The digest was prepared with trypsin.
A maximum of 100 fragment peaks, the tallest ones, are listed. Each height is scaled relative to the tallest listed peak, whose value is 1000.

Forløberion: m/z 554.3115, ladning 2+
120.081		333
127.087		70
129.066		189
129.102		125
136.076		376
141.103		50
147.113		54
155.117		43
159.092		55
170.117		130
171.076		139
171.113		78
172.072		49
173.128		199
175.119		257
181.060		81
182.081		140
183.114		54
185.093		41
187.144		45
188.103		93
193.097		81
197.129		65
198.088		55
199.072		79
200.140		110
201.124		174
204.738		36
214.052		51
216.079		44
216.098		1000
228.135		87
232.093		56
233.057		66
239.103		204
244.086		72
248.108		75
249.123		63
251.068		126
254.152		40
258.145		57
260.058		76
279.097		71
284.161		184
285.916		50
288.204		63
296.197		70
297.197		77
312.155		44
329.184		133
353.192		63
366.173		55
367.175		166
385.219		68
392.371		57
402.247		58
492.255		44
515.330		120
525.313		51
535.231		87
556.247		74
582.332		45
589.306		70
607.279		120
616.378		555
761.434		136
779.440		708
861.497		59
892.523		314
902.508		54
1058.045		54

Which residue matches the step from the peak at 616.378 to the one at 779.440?
Gap of 163.062 observed, consistent with residue mass 163.063 for tyrosine (Y).

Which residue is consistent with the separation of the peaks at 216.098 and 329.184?
The spacing of 113.086 matches leucine or isoleucine (L/I), whose residue mass is 113.084.

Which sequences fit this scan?
TNIYTLNLR
Probability correct: 0.99

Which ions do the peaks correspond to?
m/z 216.098: b2
m/z 779.440: y6
m/z 616.378: y5
m/z 136.076: imm Y
m/z 892.523: y7
m/z 175.119: y1
m/z 761.434: y6-H2O
m/z 329.184: b3
m/z 515.330: y4
m/z 200.140: internal NI-CO
m/z 188.103: a2
m/z 228.135: internal NI
m/z 199.072: b2-NH3
m/z 385.219: y3-NH3
m/z 288.204: y2
m/z 402.247: y3
m/z 198.088: b2-H2O
m/z 312.155: b3-NH3